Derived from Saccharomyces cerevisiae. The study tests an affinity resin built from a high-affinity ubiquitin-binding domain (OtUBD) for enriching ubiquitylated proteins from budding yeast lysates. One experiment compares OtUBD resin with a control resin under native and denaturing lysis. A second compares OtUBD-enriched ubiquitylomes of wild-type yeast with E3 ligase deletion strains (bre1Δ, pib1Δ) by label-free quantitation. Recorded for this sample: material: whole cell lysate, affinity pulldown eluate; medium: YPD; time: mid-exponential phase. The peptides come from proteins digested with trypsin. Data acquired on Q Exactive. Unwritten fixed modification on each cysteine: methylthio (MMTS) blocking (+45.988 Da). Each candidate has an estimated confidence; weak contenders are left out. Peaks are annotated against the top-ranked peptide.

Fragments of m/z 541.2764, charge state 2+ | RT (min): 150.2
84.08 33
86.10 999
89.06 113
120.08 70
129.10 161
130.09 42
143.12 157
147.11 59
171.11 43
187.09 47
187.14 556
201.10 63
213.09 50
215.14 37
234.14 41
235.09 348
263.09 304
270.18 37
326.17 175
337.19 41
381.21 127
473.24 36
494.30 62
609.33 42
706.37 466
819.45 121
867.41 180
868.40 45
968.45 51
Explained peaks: 147.11 [y1 +K] | 234.14 [y2 +S] | 381.21 [y3 +F] | 494.30 [y4 +L] | 609.33 [y5 +D] | 706.37 [y6 +P] | 819.45 [y7 +L] | 968.45 [y8 +C] | 263.09 [b2 +IC] | 129.10 [y1-H2O] | 130.09 [y1-NH3] | 235.09 [a2] | 213.09 [int. PD] | 326.17 [int. LPD] | 473.24 [int. PDLF] | 84.08 [imm K-NH3] | 86.10 [imm L/I] | 120.08 [imm F]
Rank 1: ICLPDLFSK [0.99]
PTMs: only the fixed ones
Formula: C49H80N10O13S2
Monoisotopic mass: 1080.5348 Da
Precursor error: +3.2 ppm
Matched intensity: 71%
Bonds covered: 8 of 8
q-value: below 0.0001
Taxon: Saccharomyces cerevisiae
Precursor neutral mass: 1080.538 Da
Residues the ladder does not order: none